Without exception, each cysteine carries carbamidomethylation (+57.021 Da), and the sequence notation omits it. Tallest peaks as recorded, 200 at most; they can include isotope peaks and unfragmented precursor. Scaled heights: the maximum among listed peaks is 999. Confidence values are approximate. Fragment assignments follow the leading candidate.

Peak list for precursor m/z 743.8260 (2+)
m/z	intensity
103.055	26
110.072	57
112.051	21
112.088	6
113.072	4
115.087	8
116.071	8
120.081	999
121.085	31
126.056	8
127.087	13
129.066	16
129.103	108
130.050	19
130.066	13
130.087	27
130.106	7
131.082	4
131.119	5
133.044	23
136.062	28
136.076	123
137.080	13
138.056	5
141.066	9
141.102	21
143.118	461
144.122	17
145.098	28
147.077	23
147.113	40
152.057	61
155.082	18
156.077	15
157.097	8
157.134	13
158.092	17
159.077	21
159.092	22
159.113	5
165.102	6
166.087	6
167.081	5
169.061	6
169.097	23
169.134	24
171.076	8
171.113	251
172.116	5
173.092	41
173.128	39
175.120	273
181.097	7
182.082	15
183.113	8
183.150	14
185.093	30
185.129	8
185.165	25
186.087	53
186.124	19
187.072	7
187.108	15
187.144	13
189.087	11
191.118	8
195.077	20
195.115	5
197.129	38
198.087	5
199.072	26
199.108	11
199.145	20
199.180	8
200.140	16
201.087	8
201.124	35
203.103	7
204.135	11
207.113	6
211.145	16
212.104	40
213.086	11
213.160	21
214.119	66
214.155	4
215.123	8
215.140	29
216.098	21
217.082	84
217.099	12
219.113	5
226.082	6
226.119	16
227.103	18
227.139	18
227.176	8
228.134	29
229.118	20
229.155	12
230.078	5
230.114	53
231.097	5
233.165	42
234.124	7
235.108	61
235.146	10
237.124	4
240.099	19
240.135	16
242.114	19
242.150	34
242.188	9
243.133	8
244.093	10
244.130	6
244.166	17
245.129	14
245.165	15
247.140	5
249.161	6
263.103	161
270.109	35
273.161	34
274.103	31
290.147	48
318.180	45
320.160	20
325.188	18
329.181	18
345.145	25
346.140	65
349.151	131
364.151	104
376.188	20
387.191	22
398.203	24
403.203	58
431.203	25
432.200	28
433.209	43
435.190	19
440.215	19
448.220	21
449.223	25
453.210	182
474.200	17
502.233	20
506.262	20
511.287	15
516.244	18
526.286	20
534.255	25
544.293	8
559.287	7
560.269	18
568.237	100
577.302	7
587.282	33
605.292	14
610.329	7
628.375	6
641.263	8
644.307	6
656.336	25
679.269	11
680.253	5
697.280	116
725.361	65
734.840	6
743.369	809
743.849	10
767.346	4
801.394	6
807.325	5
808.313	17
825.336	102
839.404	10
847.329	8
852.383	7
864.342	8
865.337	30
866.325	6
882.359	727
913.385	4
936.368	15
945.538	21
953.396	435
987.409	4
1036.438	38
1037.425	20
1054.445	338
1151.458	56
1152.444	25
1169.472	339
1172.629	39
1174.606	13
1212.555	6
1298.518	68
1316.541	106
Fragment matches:
- Imm-R-17, 112.088
- Imm-F, 120.081
- Imm-F M+1, 121.085
- internal AG, 129.066
- Imm-Y, 136.076
- Imm-Y M+1, 137.080
- a2, 143.118
- a2 M+1, 144.122
- internal TA-28, 145.098
- internal TA-18, 155.082
- y1-17, 158.092
- b2, 171.113
- b2 M+1, 172.116
- internal TA, 173.092
- y1, 175.120
- internal GQ, 186.087
- internal DT-28, 189.087
- internal DT-18, 199.072
- internal TAG-18, 212.104
- internal DT, 217.082
- internal TAG, 230.114
- internal FD-28, 235.108
- internal FD, 263.103
- y2, 290.147
- b3, 318.180
- internal FDT-18, 346.140
- internal FDT, 364.151
- internal LFD, 376.188
- b4, 433.209
- internal FDTA, 435.190
- y3, 453.210
- a5, 506.262
- b5-18, 516.244
- b5, 534.255
- y4, 568.237
- a6, 577.302
- b6-18, 587.282
- b6, 605.292
- b7-18, 644.307
- y5-18, 679.269
- y5-17, 680.253
- y5, 697.280
- y6-18, 807.325
- y6-17, 808.313
- y6, 825.336
- y7-18, 864.342
- y7-17, 865.337
- y7, 882.359
- y8-17, 936.368
- y8, 953.396
- y9-18, 1036.438
- y9-17, 1037.425
- y9, 1054.445
- y10-18, 1151.458
- y10-17, 1152.444
- y10, 1169.472
- y11, 1316.541
Plausible peptides:
1. GLFDTAGQEDYDR: confident
Mods: none | Precursor error: +0.2 ppm | Bond coverage: 11 of 12 | Protein match: Cell division control protein 42 homolog (Cdc42, P60766) | Organism: Mus musculus | Observed mass: 1485.637 Da

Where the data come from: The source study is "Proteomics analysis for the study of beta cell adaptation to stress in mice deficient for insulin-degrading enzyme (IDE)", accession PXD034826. Origin (species): Mus musculus. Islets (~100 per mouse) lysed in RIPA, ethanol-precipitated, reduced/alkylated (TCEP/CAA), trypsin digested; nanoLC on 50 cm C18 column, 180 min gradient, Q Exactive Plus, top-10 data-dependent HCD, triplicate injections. Sample conditions: strain: NOD; material: pancreatic islets. Proteolytic enzyme: trypsin. Charge deconvolution was applied to those fragments whose charge was readable.